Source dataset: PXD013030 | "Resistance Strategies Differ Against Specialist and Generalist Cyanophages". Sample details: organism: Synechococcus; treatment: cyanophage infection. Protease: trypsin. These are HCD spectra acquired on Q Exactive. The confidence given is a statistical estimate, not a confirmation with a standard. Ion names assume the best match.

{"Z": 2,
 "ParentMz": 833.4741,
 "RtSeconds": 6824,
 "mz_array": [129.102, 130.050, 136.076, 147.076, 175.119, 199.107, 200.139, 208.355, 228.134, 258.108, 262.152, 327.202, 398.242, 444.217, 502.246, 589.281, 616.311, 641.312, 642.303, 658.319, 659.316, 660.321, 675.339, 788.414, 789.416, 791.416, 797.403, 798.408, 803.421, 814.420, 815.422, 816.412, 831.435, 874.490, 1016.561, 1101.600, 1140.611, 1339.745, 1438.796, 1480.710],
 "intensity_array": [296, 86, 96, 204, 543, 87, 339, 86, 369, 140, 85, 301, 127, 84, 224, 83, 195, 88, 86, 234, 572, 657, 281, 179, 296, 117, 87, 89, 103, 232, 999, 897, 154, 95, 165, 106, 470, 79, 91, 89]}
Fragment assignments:
y4: 502.246
y5: 589.281
y10: 1140.611
y12: 1339.745
y13: 1438.796
b2: 228.134
b3: 327.202
b4: 398.242
y1-H2O: 129.102
a2: 200.139
Top candidate: [+57.0215]-AVVAKPEIVLSPEEK (35%)
Measured neutral mass: 1664.934 Da